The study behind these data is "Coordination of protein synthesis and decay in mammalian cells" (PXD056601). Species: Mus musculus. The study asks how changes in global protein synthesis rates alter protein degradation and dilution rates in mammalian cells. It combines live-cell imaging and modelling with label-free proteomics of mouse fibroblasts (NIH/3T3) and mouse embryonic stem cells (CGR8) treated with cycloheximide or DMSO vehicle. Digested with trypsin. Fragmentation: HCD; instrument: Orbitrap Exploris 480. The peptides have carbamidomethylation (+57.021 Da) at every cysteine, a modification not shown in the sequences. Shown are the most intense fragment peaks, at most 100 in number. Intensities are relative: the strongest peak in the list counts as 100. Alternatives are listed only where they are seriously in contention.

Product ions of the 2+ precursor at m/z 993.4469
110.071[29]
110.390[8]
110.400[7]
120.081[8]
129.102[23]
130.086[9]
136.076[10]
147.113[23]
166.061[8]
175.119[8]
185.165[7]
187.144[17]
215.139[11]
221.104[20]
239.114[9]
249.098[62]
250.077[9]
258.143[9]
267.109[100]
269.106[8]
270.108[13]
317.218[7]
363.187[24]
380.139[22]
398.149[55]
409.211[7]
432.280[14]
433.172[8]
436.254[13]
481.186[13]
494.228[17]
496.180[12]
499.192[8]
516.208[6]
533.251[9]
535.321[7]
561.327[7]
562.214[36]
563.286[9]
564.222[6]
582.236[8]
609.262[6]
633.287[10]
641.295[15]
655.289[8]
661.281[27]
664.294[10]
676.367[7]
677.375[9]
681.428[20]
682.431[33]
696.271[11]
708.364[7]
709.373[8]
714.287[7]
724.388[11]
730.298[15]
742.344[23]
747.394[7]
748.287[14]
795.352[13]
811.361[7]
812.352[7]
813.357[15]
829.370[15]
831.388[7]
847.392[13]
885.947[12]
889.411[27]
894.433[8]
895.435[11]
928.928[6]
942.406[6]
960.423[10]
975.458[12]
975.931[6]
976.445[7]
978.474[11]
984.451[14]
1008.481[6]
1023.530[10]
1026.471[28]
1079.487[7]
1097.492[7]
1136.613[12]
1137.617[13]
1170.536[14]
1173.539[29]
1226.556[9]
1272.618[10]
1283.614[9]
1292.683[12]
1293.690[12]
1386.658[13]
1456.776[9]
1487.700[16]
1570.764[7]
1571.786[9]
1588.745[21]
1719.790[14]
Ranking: {"EHMTTNVFHFTFMSEK": 0.99}
Mods: none
Chemical formula: C89H128N22O26S2
Calculated mass: 1984.8812 Da
Error: -1.0 ppm
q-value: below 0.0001
Measured neutral mass: 1984.879 Da
Residues whose order the peaks leave open: S14-E15
Annotated peaks: H immonium (110.071), F immonium (120.081), y1-H2O (129.102), y1-NH3 (130.086), y1 (147.113), a2 (239.114), b2-H2O (249.098), y2-H2O (258.143), b2 (267.109), internal HM (269.106), y3 (363.187), b3-H2O (380.139), b3 (398.149), b4-H2O (481.186), y4 (494.228), b4 (499.192), internal FHFT (533.251), b5-H2O (582.236), y5 (641.295), b11-H2O^2 (664.294), b6-H2O (696.271), b6 (714.287), y6 (742.344), b7-H2O (795.352), b13^2 (812.352), b7 (813.357), y7 (889.411), y15^2 (928.928), b8-H2O (942.406), b8 (960.423), precursor-H2O^2 (984.451), y8 (1026.471), b9 (1097.492), y9 (1173.539), y10 (1272.618), y11 (1386.658), y12 (1487.700), y13 (1588.745), y14 (1719.790)